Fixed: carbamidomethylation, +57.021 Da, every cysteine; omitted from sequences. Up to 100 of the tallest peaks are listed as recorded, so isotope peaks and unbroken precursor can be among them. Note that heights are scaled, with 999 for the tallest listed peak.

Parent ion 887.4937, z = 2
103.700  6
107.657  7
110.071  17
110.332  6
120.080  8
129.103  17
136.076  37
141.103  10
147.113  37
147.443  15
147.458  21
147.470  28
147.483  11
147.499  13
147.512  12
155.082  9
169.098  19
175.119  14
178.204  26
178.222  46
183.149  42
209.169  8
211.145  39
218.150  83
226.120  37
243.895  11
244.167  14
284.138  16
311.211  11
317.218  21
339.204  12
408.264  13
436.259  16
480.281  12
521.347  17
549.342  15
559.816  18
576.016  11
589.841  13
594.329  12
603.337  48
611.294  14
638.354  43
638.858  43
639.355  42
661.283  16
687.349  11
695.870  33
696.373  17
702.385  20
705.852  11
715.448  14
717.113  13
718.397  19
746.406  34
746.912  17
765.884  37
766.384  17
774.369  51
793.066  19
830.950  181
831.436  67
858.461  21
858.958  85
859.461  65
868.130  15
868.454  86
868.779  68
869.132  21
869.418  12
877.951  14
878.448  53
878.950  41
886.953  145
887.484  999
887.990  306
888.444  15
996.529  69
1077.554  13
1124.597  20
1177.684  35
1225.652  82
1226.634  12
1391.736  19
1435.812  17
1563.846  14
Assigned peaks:
y1 +K 147.113
y2 +A 218.150
y3 +V 317.218
y4 +Y 480.281
y6 +SA 638.354
y10 996.529
y11 +Q 1124.597
y12 +T 1225.652
y14 2+ +PI 718.397
y16 +AG 1563.846
y17 2+ +P 830.950
b2 +IP 211.145
b4 +AG 339.204
b5 +P 436.259
b6 +I 549.342
y1-H2O 129.103
a2 183.149
a4 311.211
a5 408.264
a6 521.347
parent 2+ 887.484
int PAG 226.120
immonium Y 136.076
parent 2+ iso1 887.990
Best candidate: IPAGPITQGTTVSAYVAK
Chance of being right: 99%
Formula: C80H132N20O25 | Precursor mass error: +3.2 ppm | Explained intensity: 57% | Bonds covered: 12 of 17 | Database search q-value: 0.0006 | Measured neutral mass: 1772.973 Da | Residues the ladder does not order: A3-G4, G9-V12, S13-A14

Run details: Conditions of this sample: run type: standard; material: synthetic tryptic peptide pool. Spectra were recorded on Orbitrap Fusion ETD using HCD fragmentation. Origin: chemical peptide synthesis.